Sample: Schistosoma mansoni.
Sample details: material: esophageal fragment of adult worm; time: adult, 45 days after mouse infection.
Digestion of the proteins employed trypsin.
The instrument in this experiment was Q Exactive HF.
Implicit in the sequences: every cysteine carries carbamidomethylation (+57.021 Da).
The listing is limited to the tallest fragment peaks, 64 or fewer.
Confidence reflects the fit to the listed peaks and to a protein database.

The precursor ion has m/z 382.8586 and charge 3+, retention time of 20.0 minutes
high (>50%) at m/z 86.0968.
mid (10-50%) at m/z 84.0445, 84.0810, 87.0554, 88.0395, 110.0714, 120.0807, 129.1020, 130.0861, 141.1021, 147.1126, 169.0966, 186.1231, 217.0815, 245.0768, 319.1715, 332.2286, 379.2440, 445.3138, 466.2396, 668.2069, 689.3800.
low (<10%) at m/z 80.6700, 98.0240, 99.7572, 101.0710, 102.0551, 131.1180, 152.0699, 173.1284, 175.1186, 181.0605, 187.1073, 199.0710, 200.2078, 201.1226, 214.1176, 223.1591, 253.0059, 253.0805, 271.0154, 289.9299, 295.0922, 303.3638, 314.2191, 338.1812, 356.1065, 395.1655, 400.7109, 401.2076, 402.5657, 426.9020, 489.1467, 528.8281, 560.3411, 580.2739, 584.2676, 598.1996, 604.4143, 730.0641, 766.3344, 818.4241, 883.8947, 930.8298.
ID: NVDEEDIGKK
ID confidence: 0.99
Modified residues: none; Formula: C47H79N13O20; Theoretical neutral mass: 1145.5564 Da; Mass error: -2.1 ppm; Intensity explained: 59%
Ions assigned: 86.0968 -> imm L/I, 186.1231 -> a2, 129.1020 -> y1-H2O, 84.0810 -> imm K-NH3, 332.2286 -> y3, 147.1126 -> y1, 689.3800 -> y6, 84.0445 -> imm E-H2O, 445.3138 -> y4, 88.0395 -> imm D, 130.0861 -> y1-NH3, 87.0554 -> a1, 560.3411 -> y5, 102.0551 -> imm E, 401.2076 -> y7-NH3²⁺, 314.2191 -> y3-H2O, 818.4241 -> y7, 223.1591 -> y4²⁺, 214.1176 -> b2, 400.7109 -> y7-H2O²⁺, 489.1467 -> internal DEED